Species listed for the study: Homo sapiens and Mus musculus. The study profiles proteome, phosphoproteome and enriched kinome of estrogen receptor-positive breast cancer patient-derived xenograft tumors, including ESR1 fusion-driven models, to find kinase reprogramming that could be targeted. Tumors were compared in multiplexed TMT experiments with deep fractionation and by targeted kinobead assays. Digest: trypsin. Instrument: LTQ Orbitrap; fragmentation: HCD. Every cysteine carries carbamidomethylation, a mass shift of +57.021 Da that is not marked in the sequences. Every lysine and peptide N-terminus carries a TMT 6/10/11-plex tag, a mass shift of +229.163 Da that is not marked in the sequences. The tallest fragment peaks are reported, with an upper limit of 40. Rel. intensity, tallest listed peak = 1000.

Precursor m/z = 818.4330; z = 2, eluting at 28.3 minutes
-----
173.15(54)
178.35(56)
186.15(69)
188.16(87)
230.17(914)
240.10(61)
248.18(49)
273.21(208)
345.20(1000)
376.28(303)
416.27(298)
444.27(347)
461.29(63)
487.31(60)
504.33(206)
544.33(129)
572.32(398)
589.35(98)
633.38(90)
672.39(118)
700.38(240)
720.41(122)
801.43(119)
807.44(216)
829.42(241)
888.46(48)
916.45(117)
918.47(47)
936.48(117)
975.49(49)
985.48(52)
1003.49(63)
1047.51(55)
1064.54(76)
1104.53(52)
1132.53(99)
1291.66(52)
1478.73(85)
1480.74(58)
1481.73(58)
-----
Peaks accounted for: tag ion = 230.17; b1 = 345.20; y1 = 376.28; a2 = 416.27; b2 = 444.27; y2-NH3 = 487.31; y2 = 504.33; a3 = 544.33; b3 = 572.32; y3 = 633.38; a4 = 672.39; b4 = 700.38; y4 = 720.41; a5 = 801.43; y5 = 807.44; b5 = 829.42; a6 = 888.46; b6 = 916.45; y6-H2O = 918.47; y6 = 936.48; a7 = 975.49; b7-H2O = 985.48; b7 = 1003.49; y7-NH3 = 1047.51; y7 = 1064.54; a8 = 1104.53; b8 = 1132.53; y9 = 1291.66
Match: DVQQESSEQK (confidence 0.99)
Elemental formula: C62[13C]8H116N16[15N]2O26
Calculated mass: 1634.8517 Da
Intensity explained: 86%
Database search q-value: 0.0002
Order not fixed by the main ion series: none